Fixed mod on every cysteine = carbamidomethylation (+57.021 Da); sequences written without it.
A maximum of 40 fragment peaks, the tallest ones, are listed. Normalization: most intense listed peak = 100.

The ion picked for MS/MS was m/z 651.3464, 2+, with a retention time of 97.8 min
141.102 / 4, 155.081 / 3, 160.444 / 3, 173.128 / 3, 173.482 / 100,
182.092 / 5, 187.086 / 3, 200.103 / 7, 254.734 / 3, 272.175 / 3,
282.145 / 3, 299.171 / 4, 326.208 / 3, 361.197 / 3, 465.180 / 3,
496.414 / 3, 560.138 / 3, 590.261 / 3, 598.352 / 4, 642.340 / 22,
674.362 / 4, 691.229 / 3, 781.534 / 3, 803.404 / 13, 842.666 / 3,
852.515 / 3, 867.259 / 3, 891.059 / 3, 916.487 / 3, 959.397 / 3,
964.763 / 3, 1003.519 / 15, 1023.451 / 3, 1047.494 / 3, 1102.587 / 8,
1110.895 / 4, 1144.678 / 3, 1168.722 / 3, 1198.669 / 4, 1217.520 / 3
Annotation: 361.197: y2 +WR | 674.362: y5 +EAL | 803.404: y6 +E | 916.487: y7 +L | 1003.519: y8 +S | 1102.587: y9 +V | 200.103: b2 +QA | 299.171: b3 +V | 182.092: b2-H2O | 282.145: b3-NH3 | 642.340: parent-H2O++
Proposed peptide: QAVSLEEALWR
Probability: 0.99
Modified residues: none; Calculated monoisotopic mass: 1300.6776 Da; Mass error: +0.5 ppm; Bond coverage: 6 of 10; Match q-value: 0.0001; From protein: Isocitrate lyase (CHLRE_03g149250v5, A0A2K3DVM0); Location: 211-221; Residues the ladder does not order: Q1-A2, E7-L9, W10-R11

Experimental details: Sample origin: Chlamydomonas reinhardtii. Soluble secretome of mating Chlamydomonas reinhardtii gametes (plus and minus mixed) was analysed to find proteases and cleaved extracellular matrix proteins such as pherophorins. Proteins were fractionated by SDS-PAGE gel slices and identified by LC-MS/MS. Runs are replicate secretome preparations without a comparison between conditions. Conditions of this sample: material: soluble secretome of mating gametes; extract: SDS-PAGE gel slice, tryptic digest. Cleaved with trypsin. Precursors were fragmented using HCD; instrument: Orbitrap Fusion.